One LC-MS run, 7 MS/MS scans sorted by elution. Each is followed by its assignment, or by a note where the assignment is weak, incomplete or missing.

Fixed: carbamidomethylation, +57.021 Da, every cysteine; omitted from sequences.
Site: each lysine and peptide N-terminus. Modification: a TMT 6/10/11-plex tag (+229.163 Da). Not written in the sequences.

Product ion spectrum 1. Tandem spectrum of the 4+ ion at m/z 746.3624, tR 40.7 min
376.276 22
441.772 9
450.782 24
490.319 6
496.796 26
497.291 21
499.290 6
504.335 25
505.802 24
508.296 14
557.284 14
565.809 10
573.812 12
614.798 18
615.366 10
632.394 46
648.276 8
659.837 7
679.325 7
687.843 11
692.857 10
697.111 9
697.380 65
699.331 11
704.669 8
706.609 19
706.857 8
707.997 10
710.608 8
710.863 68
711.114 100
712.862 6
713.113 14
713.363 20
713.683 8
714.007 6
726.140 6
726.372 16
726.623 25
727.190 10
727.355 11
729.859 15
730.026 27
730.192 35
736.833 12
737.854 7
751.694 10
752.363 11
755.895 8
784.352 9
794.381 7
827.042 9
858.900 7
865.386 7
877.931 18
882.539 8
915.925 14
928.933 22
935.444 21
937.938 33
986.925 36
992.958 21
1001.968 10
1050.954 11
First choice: KETT[Phospho]DDEDEQQDQHLQQK
How sure: 65%
Also possible: KET[Phospho]TDDEDEQQDQHLQQK (35%)
Peak identities for the first candidate: {"y(3)": 632.394, "b(12) 2+": 986.925, "b(12)-H3PO4 2+": 937.938, "y(2)": 504.335, "y(6) 2+": 505.802, "b(4)-H3PO4 2+": 450.782, "y(1)": 376.276, "y(13) 2+": 935.444, "y(6)-NH3 2+": 497.291, "y(14) 2+": 992.958, "b(6) 2+": 614.798, "y(12) 2+": 877.931, "b(5) 2+": 557.284, "b(5)-H3PO4 2+": 508.296, "b(8) 2+": 736.833, "b(13) 2+": 1050.954, "b(8)-H3PO4 2+": 687.843, "b(9)-H3PO4 2+": 752.363, "b(6)-H3PO4 2+": 565.809, "b(13)-H3PO4 2+": 1001.968, "y(3)-NH3": 615.366, "y(5) 2+": 441.772, "b(15) 3+": 784.352, "b(16) 3+": 827.042, "y(10) 2+": 755.895, "y(5)": 882.539, "b(10) 2+": 865.386, "b(7) 2+": 679.325}

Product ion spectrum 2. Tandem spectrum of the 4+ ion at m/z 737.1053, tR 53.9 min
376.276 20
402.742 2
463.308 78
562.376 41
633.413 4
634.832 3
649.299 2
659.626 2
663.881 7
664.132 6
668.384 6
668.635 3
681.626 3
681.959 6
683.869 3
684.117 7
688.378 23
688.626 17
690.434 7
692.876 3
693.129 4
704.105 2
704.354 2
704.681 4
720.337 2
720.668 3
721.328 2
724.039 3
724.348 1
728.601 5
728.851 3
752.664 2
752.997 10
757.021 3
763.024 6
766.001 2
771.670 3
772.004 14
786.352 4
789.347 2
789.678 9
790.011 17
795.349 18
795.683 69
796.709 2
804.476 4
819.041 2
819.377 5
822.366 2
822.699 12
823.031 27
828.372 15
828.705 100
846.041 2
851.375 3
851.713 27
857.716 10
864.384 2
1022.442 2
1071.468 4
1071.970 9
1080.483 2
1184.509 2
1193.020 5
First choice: GRKASNDS[Phospho]YENS[Phospho]DVNGAVSK
How sure: 40%
Also possible: GRKAS[Phospho]NDS[Phospho]YENSDVNGAVSK (20%); GRKAS[Phospho]NDSYENS[Phospho]DVNGAVSK (15%); GRKASNDSY[Phospho]ENS[Phospho]DVNGAVSK (10%); anything else (15%)
Peak identities for the first candidate: {"y(2)": 463.308, "y(3)": 562.376, "y(1)": 376.276, "b(17) 3+": 795.349, "b(18) 3+": 828.372, "b(14) 2+ isotope": 1071.970, "y(5)": 690.434, "b(13) 3+ isotope": 681.959, "y(6)": 804.476, "y(4)": 633.413, "b(14) 2+": 1071.468, "b(16) 3+": 771.670, "b(13) 3+": 681.626, "b(15) 3+": 752.664, "y(6) 2+": 402.742}

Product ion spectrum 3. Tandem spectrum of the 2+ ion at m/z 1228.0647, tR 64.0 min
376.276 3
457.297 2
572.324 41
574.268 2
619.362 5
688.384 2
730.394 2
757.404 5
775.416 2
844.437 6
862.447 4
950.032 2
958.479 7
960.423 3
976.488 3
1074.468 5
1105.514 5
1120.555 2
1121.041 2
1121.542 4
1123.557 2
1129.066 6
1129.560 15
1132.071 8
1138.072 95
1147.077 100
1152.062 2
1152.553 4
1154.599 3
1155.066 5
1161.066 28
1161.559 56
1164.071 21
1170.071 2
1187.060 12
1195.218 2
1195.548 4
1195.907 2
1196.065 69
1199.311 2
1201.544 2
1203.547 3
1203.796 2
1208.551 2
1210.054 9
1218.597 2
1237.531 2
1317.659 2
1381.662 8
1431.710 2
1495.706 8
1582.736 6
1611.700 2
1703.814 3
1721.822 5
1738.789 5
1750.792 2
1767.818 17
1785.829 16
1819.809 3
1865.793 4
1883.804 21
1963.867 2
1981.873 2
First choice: INDGTNNM[Oxidation]IYNSSS[Phospho]NEK
How sure: 90%
Also possible: INDGTNNM[Oxidation]IYNSS[Phospho]SNEK (10%)
Peak identities for the first candidate: {"precursor-CH4SO 2+": 1196.065, "b(3)": 572.324, "y(14)": 1883.804, "y(14)-H3PO4": 1785.829, "b(11)": 1495.706, "b(10)": 1381.662, "b(7)": 958.479, "b(12)": 1582.736, "b(6)": 844.437, "b(14)-H3PO4": 1738.789, "y(3)": 619.362, "b(8)": 1105.514, "y(7)": 1074.468, "y(14)-H2O": 1865.793, "y(6)-H3PO4": 862.447, "y(14)-CH4SO": 1819.809, "b(9)-CH4SO": 1154.599, "y(6)": 960.423, "y(7)-H3PO4": 976.488, "y(1)": 376.276, "y(5)-H3PO4": 775.416, "y(4)-H3PO4": 688.384, "b(11)-CH4SO": 1431.710, "b(9)": 1218.597, "b(5)": 730.394, "b(2)": 457.297, "b(16)-H3PO4": 1981.873, "b(10)-CH4SO": 1317.659, "y(8)": 1237.531, "y(11)": 1611.700}

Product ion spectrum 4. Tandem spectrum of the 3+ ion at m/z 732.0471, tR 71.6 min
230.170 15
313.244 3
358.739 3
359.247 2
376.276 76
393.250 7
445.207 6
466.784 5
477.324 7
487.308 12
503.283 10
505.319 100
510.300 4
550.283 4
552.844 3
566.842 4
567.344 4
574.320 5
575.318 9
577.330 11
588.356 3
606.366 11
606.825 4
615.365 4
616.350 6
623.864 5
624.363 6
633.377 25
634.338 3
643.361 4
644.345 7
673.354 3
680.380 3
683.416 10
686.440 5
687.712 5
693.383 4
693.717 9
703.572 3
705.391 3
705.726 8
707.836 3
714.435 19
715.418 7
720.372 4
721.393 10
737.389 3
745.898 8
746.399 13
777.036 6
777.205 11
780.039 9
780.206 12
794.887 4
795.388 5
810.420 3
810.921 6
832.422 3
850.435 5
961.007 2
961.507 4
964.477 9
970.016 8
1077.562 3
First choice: KES[Phospho]FSINEDETK
How sure: 98%
Peak identities: {"y(1)": 376.276, "tag ion": 230.170, "b(9)-H3PO4 2+ isotope": 746.399, "y(3)": 606.366, "y(4)": 721.393, "y(6)": 964.477, "b(9)-H3PO4 2+": 745.898, "y(2)": 477.324, "b(3)-H3PO4 2+": 393.250, "b(10)-H3PO4 2+ isotope": 810.921, "b(7)-H3PO4 2+ isotope": 624.363, "b(7)-H3PO4 2+": 623.864, "y(5)": 850.435, "b(4)-H3PO4 2+": 466.784, "b(9) 2+ isotope": 795.388, "b(6)-H2O 2+": 606.825, "b(5)-H3PO4 2+": 510.300, "b(5)-H2O 2+": 550.283, "b(9) 2+": 794.887, "b(6)-H3PO4 2+ isotope": 567.344, "b(6)-H3PO4 2+": 566.842, "y(3)-H2O": 588.356, "b(10)-H3PO4 2+": 810.420, "y(5)-H2O": 832.422, "y(7)": 1077.562, "b(2) 2+": 358.739, "y(1)-NH3": 359.247}

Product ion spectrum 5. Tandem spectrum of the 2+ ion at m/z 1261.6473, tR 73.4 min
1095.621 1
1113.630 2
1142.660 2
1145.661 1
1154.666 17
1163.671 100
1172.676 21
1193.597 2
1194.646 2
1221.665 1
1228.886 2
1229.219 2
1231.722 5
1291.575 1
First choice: PGS[Phospho]TKS[Phospho]DTKLENEIR
How sure: 30%
Also possible: PGS[Phospho]T[Phospho]KSDTKLENEIR (15%); PGST[Phospho]KS[Phospho]DTKLENEIR (10%); anything else (45%)
Peak identities for the first candidate: {"y(8)": 1231.722, "y(7)-NH3": 1113.630, "b(7)-H3PO4": 1193.597, "b(7)": 1291.575}

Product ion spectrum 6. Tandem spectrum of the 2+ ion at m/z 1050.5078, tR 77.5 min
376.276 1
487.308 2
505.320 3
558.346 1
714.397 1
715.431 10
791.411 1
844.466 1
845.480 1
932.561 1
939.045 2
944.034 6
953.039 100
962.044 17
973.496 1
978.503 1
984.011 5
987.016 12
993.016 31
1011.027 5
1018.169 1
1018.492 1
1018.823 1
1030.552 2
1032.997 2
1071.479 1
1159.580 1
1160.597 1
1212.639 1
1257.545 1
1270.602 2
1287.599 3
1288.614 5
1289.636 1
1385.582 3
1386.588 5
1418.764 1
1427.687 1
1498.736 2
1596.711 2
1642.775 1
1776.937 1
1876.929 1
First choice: ISQSS[Phospho]EEWEPQNK
How sure: 45%
Also possible: ISQS[Phospho]SEEWEPQNK (45%)
Peak identities for the first candidate: {"y(4)": 715.431, "b(9) isotope": 1386.588, "b(9)": 1385.582, "b(9)-H3PO4": 1287.599, "y(6)": 1030.552, "y(5)": 844.466, "b(3)": 558.346, "b(5)-H3PO4": 714.397, "y(1)": 376.276}

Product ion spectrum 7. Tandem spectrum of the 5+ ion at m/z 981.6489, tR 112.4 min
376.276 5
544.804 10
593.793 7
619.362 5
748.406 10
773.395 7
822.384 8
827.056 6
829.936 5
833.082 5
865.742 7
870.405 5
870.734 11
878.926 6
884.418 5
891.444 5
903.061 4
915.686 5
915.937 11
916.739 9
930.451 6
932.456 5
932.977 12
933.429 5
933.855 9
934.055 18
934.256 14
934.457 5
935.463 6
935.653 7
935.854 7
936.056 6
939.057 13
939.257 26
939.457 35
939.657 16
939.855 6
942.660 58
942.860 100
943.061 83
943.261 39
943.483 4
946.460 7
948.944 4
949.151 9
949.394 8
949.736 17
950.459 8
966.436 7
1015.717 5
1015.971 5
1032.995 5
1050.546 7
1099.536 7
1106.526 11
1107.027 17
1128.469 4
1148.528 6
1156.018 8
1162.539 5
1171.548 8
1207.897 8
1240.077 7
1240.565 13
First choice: KSETS[Phospho]DINDDLINVDMHEFSNNEKDES[Phospho]SDENEK
How sure: 20%
Also possible: KS[Phospho]ETSDINDDLINVDMHEFSNNEKDES[Phospho]SDENEK (20%); KSET[Phospho]SDINDDLINVDMHEFSNNEKDES[Phospho]SDENEK (10%); KSETS[Phospho]DINDDLINVDMHEFSNNEKDESS[Phospho]DENEK (10%); anything else (40%)
Peak identities for the first candidate: {"y(15)-H3PO4 2+ isotope": 1107.027, "y(15)-H3PO4 2+": 1106.526, "y(4)": 748.406, "b(6)-H3PO4 2+": 544.804, "b(10) 2+": 822.384, "y(6)": 950.459, "b(15) 2+": 1099.536, "b(10)-H3PO4 2+": 773.395, "b(15)-H3PO4 2+": 1050.546, "b(6) 2+": 593.793, "b(18) 3+": 865.742, "y(8)-H3PO4": 1148.528, "b(12) 2+": 935.463, "b(11) 2+": 878.926, "b(11)-H3PO4 2+": 829.936, "y(6)-H2O": 932.456, "y(14)-H3PO4 2+": 1032.995, "y(3)": 619.362, "y(1)": 376.276, "b(11)-NH3 2+": 870.405, "y(18) 3+": 903.061}

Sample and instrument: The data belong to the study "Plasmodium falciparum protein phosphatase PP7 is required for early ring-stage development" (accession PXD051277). Biological source: Plasmodium falciparum 3D7. The study examines the role of the calcium-dependent phosphatase PP7 in asexual blood-stage Plasmodium falciparum using a rapamycin-inducible DiCre gene disruption line. Schizonts from vehicle (DMSO) and rapamycin-treated PP7-HA:loxP parasites (five replicates each) were pooled into one TMT10plex set for phosphoproteomics, so each run mixes both conditions. Conditions of this sample: strain: 3D7 DiCre PP7-HA:loxP; material: schizonts (saponin-lysed parasite pellet); medium: RPMI 1640 with Albumax II in human erythrocytes; extract: SMOAC phosphopeptide enrichment, basic reversed-phase fractionation; tmt channels: vehicle (DMSO) vs rapamycin-induced PP7 disruption, 5 each; fraction: fraction 4. Protease used: trypsin. Fragmentation by CID; spectra measured on Orbitrap Eclipse.